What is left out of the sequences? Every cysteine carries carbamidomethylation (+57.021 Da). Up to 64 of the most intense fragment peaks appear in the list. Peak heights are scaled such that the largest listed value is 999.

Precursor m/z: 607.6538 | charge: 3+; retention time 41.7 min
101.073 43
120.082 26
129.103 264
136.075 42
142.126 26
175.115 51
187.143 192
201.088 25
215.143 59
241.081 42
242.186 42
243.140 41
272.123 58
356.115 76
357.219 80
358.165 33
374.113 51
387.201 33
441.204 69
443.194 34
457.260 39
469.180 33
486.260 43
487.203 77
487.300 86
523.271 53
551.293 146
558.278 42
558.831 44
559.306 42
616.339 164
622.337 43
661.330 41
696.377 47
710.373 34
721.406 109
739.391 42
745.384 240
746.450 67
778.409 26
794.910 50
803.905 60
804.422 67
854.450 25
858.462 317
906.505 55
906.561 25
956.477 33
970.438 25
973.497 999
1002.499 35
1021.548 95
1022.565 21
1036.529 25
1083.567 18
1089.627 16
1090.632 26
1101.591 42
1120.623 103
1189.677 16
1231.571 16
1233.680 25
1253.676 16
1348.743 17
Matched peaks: 129.10 (y1-H2O), 187.14 (a2), 215.14 (b2), 523.27 (y5), 622.34 (y6), 721.41 (y7), 739.39 (y14++), 778.41 (b15-H2O++), 794.91 (y15-H2O++), 803.91 (y15++), 1021.55 (y10), 1120.62 (y11), 1348.74 (y13)
Suggested sequence: TIEEDIVDGKVVSSTTK [very strong]
Modifications: none
Elemental formula: C77H133N19O31
Monoisotopic mass: 1819.9415 Da
Precursor error: -1.1 ppm
Explained intensity: 23%
Backbone bonds with an ion: 8 of 16
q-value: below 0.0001
Residues the ladder does not order: T1-I2, D5-I6, D8-K10, S13-K17

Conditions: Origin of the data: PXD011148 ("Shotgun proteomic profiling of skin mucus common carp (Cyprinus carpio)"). Taxonomy: Cyprinus carpio. Experimental condition: material: skin mucus; treatment: Ichthyophthirius multifiliis exposure by cohabitation; time: 1 day post-exposure; group: exposed 1 day. Digestion of the proteins employed trypsin. MS/MS acquired on TripleTOF 5600.